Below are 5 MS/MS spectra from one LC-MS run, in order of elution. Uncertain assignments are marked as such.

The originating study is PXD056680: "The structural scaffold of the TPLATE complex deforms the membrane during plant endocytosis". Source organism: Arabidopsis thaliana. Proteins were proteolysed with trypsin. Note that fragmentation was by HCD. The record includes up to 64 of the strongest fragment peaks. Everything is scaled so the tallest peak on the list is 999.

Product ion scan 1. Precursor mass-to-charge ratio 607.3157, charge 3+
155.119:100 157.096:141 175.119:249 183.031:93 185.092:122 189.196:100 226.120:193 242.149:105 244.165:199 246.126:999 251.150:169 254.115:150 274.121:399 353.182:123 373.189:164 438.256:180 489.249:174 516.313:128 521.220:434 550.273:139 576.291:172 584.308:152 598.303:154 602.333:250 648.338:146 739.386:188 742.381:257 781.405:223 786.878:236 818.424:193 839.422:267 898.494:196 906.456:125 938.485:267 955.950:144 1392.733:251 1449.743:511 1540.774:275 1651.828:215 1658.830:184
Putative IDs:
#1 SPSVGPQTLGDH[+57.0215]AILDR, probability 35%
#2 none of these, probability 65%
Marked peaks:
157.096,a2
175.119,y1
185.092,b2
254.115,b3-H2O
353.182,b4-H2O
516.313,y4
584.308,y10 2+
648.338,y11 2+
818.424,y15 2+
1392.733,y12
1449.743,y13

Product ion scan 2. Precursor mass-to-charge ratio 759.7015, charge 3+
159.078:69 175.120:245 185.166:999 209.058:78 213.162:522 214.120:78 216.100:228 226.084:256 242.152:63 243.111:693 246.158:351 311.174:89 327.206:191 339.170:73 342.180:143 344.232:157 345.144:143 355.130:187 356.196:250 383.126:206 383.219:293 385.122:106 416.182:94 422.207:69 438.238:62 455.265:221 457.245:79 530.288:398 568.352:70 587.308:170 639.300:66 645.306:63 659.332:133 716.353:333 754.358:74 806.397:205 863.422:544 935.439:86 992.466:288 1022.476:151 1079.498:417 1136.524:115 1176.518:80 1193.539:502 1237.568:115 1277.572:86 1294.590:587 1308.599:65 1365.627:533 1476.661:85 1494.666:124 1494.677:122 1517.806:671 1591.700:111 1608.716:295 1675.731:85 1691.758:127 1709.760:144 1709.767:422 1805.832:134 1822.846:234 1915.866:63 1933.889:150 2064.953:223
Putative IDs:
#1 IVNQLTNEATNSEFE[+57.0215]FHAR, probability 50%
#2 IVNQLTNEATNSE[+57.0215]FEFHAR, probability 20%
#3 none of these, probability 30%
The fragments leave the site open.
Marked peaks (first sequence):
175.120,y1
185.166,a2
213.162,b2
214.120,internal VN
216.100,internal TN
242.152,internal QL
243.111,internal NQ
246.158,y2
327.206,b3
342.180,internal VNQ
345.144,internal TNE
356.196,internal NQL
383.219,y3
416.182,internal TNEA
438.238,b4-NH3
455.265,b4
457.245,internal NQLT
530.288,y4
568.352,b5
716.353,y5
863.422,y6
992.466,y7
1079.498,y8
1176.518,y9-NH3
1193.539,y9
1277.572,y10-NH3
1294.590,y10
1365.627,y11
1476.661,y12-H2O
1494.666,y12
1591.700,y13-NH3
1608.716,y13
1691.758,y14-H2O
1709.760,y14
1805.832,y15-NH3
1822.846,y15
1933.889,y16-NH3
2064.953,y17

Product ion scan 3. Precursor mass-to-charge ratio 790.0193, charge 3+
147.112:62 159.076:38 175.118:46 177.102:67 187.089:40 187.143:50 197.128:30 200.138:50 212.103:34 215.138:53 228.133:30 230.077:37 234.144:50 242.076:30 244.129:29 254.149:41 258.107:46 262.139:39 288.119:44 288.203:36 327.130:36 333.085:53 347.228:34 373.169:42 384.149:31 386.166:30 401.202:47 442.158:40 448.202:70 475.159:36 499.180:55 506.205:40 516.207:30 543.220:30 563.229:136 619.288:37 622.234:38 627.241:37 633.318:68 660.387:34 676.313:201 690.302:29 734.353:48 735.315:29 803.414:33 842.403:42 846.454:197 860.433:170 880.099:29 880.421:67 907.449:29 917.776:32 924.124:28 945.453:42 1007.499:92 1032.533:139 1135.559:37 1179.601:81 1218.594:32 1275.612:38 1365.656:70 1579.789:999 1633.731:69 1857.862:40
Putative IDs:
#1 GC[+57.0215]DAAFIGPNDDQFAILDE[+57.0215]DK, probability 65%
#2 GC[+57.0215]DAAFIGPNDDQFAILD[+57.0215]EDK, probability 10%
#3 none of these, probability 25%
The fragments leave the site open.
Marked peaks (first sequence):
147.112,y1
244.129,y2-H2O
258.107,internal DAA
262.139,y2
327.130,internal PND
333.085,b3
384.149,internal GPND
442.158,internal PNDD
448.202,y3
475.159,b5
563.229,y4
676.313,y5
735.315,b7
860.433,y7
1007.499,y8
1135.559,y9
1633.731,y14

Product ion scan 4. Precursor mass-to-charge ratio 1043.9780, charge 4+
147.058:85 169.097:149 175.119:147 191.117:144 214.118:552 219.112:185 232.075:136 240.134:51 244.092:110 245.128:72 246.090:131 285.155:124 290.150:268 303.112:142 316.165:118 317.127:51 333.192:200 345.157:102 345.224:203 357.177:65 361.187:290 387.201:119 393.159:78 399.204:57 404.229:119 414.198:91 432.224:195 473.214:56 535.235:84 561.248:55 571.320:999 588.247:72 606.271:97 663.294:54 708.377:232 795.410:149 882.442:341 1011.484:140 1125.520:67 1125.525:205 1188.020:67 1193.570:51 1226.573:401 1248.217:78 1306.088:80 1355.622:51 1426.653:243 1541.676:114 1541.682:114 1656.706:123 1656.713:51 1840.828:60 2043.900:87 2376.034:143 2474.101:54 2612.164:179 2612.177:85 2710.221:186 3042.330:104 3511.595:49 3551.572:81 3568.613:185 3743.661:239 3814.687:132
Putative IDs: none found

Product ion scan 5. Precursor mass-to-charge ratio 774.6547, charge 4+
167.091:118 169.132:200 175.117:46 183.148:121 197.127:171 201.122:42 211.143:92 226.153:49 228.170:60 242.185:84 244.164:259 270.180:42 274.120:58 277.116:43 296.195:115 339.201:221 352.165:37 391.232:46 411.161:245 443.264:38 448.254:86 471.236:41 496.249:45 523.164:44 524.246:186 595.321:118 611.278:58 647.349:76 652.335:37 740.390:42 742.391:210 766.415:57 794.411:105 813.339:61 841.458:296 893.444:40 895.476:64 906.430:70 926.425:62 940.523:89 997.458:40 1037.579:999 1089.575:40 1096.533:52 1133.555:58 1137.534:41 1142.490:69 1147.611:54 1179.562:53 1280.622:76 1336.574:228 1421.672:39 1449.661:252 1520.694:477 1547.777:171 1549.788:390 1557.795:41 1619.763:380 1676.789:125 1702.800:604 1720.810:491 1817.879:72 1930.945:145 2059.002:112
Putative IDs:
#1 RSEHISSDTEGHLAVTPLQPVVFFGFPK, probability 75%
#2 none of these, probability 25%
Marked peaks:
169.132,internal PV-CO
183.148,internal PL-CO
197.127,internal PV
201.122,internal IS
211.143,internal PL
226.153,y2-H2O
244.164,y2
296.195,internal PVV
339.201,internal PLQ
352.165,internal FFG
391.232,y3
443.264,internal PVVF
448.254,y4
595.321,y5
647.349,internal PVVFFG
742.391,y6
841.458,y7
940.523,y8
1037.579,y9
1142.490,b10
1336.574,b12
1421.672,a13
1449.661,b13
1520.694,b14
1619.763,b15
1702.800,b16-H2O
1720.810,b16
1817.879,b17
1930.945,b18
2059.002,b19